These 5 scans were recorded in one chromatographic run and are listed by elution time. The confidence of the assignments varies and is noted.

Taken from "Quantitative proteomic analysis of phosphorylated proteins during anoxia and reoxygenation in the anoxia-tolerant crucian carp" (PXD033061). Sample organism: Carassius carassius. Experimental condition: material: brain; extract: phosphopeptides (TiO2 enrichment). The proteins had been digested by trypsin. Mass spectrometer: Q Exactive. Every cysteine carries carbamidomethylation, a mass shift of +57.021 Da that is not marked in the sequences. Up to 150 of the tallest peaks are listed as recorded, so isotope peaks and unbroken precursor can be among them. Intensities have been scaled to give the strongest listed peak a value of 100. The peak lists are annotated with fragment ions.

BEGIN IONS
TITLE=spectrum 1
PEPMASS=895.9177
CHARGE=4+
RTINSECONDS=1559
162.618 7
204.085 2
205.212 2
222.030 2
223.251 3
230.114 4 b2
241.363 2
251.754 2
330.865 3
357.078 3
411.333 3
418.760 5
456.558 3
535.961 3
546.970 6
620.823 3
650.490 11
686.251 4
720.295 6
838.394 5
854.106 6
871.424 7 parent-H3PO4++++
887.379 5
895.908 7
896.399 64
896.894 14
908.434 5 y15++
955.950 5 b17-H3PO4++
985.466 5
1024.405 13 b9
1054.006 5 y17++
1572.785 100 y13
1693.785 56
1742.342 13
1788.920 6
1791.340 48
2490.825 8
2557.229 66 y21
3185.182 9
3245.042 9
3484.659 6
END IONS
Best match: TQASSRS[+79.9663]PEPPKQQYQDPSQRPSYTQPQQR, 0.35; alternatively TQAS[+79.9663]SRSPEPPKQQYQDPSQRPSYTQPQQR, 0.10; alternatively TQASS[+79.9663]RSPEPPKQQYQDPSQRPSYTQPQQR, 0.10; alternatively another sequence or form, 0.45
Too few site-determining ions to place the modification firmly.
Precursor neutral mass: 3579.642 Da

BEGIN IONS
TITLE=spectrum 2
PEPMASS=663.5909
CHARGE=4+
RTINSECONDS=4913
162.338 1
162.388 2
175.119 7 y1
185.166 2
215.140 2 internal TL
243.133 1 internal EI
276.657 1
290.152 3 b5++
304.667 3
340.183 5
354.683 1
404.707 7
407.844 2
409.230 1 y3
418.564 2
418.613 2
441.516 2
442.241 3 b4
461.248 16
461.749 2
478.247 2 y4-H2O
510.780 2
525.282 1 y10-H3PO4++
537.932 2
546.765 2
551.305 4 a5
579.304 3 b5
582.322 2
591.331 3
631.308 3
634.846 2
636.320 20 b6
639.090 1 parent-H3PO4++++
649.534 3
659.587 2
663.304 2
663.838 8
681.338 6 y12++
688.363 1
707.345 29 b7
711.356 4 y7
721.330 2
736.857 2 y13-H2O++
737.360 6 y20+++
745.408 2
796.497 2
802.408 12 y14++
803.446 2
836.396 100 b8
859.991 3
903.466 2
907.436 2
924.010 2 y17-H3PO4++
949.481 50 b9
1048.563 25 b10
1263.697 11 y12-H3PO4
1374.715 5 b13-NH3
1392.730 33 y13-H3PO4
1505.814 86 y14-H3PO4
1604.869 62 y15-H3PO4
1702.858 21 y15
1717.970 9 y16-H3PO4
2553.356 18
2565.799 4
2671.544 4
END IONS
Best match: ARVDHGAEIVIETLRLS[+79.9663]GGTSPHR, 0.35; alternatively ARVDHGAEIVIETLRLSGGTS[+79.9663]PHR, 0.35; alternatively ARVDHGAEIVIET[+79.9663]LRLSGGTSPHR, 0.25
Too few site-determining ions to place the modification firmly.
Protein match: Microtubule-associated protein (LOC113108378, A0A6P6Q501)
Precursor neutral mass: 2650.334 Da

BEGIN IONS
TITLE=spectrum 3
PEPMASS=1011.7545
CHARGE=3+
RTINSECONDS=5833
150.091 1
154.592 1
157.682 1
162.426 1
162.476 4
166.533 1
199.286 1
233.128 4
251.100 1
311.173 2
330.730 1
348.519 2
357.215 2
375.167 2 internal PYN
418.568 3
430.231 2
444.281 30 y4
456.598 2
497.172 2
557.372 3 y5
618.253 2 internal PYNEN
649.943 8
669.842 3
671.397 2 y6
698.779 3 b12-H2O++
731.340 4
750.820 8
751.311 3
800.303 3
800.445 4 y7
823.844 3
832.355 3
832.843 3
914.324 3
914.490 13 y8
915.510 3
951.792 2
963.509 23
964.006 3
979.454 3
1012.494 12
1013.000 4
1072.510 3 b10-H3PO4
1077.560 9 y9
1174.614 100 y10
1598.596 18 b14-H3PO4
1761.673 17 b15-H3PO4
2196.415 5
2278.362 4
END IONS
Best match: KKQGS[+79.9663]IDSDMEDS[+79.9663]DYPYNENIPSIK, 0.35; alternatively KKQGS[+79.9663]IDS[+79.9663]DMEDSDYPYNENIPSIK, 0.30; alternatively KKQGSIDS[+79.9663]DMEDS[+79.9663]DYPYNENIPSIK, 0.25
Too few site-determining ions to place the modification firmly.
Protein match: Anion exchange protein (slc4a4a, A0A6P6K565)
Precursor neutral mass: 3032.242 Da

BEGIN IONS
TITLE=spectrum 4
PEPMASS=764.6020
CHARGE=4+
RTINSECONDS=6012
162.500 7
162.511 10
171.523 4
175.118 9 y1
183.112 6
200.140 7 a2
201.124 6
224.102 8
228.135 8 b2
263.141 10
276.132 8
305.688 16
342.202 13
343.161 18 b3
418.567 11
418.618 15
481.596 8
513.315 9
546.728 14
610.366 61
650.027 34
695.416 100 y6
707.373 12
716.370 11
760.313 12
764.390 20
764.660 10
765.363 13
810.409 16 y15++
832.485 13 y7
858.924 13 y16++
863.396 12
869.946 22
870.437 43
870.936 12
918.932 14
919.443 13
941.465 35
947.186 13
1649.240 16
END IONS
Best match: INDLEGGQMDVS[+79.9663]PGQTADESVHPVNIPR, 0.90
Mods: phosphorylation on S12
Theoretical neutral mass: 3054.3754 Da
Precursor error: +1.1 ppm
Protein match: Unconventional myosin-Va (LOC113061820, A0A6P6LTF3)
Precursor neutral mass: 3054.379 Da

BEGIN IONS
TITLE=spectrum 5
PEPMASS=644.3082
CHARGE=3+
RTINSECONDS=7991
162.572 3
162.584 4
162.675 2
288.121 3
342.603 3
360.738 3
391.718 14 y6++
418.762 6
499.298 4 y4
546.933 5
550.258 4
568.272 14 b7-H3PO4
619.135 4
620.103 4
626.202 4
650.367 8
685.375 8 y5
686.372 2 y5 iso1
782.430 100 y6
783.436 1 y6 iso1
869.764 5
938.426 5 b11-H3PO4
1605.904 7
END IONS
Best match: SGSVS[+79.9663]PAPGDTLPWNLPR, 0.60; alternatively S[+79.9663]GSVSPAPGDTLPWNLPR, 0.15; alternatively SGS[+79.9663]VSPAPGDTLPWNLPR, 0.10
Too few site-determining ions to place the modification firmly.
Protein match: Dystonin (dst, A0A6P6L7N5)
Precursor neutral mass: 1929.903 Da